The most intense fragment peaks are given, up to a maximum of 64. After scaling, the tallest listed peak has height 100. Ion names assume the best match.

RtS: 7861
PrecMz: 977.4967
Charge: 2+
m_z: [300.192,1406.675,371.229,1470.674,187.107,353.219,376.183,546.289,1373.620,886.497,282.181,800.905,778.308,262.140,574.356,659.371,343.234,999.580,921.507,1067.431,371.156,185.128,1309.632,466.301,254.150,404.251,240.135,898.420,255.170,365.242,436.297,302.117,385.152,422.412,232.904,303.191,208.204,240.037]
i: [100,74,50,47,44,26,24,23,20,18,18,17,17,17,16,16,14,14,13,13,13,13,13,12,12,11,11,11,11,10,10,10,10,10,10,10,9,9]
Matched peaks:
b3	300.192
y14-CH4SO	1406.675
b4	371.229
y14	1470.674
b2	187.107
b4-H2O	353.219
y13	1373.620
b3-H2O	282.181
y6	574.356
a4	343.234
y9-CH4SO	921.507
internal PSGE	371.156
internal LA	185.128
y13-CH4SO	1309.632
b5-H2O	466.301
y4	404.251
Peptide: SVLALPSGEDTYM(+15.99)VAGSLK
Confidence: 90%
Modified residues: oxidation on M13 | Chemical formula: C85H140N20O30S | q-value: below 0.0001 | Observed mass: 1952.979 Da | Order taken from the database: S1-V2, S7-M13, V14-A15, G16-K19
Another precursor seems to contribute: ASM(+15.99)PGM(+15.99)MDTILNLGLNDK, 2+, precursor 976.96. Ions: y2 262.140, y3 376.183, y5 546.289, y6 659.371, y8 886.497, y9 999.580

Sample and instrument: Source species: Chlorobaculum tepidum TLS. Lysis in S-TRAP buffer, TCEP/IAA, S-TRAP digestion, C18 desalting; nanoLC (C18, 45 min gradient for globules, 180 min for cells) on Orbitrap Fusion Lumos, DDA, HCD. Recorded for this sample: material: whole cell lysate; time: 20 hours post incubation. Peptides were generated by digestion with trypsin. Ions fragmented via HCD.